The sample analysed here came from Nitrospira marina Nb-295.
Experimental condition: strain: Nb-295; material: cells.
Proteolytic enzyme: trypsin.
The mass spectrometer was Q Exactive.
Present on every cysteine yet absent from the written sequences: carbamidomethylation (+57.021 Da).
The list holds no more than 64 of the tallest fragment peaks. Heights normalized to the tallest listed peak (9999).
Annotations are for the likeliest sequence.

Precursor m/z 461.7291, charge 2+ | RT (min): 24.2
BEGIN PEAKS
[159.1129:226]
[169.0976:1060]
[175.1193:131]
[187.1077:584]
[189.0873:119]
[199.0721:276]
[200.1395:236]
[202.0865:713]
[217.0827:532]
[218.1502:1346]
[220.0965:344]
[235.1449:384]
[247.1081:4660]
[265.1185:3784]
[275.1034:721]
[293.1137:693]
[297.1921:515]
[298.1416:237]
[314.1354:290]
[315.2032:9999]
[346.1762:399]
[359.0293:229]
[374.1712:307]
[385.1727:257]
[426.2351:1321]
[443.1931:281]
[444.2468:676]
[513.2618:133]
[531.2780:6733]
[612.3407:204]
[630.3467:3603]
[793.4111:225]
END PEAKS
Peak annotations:
  218.1502 y2 +AK
  315.2032 y3 +P
  444.2468 y4 +E
  531.2780 y5 +S
  630.3467 y6 +V
  793.4111 y7 +Y
  293.1137 b2 +EY
  200.1395 y2-H2O
  297.1921 y3-H2O
  426.2351 y4-H2O
  612.3407 y6-H2O
  275.1034 b2-H2O
  374.1712 b3-H2O
  265.1185 a2
  159.1129 internal VS-CO
  169.0976 internal PA
  187.1077 internal VS
  189.0873 internal SE-CO
  199.0721 internal SE-H2O
  217.0827 internal SE
  298.1416 internal EPA
  314.1354 internal SEP
  385.1727 internal SEPA
First choice: EYVSEPAK
Conf.: very strong, 99%
PTMs: none
Chemical formula: C41H63N9O15
Theoretical neutral mass: 921.4444 Da
Precursor error: -0.8 ppm
Measured neutral mass: 921.444 Da
Order not fixed by the main ion series: A7-K8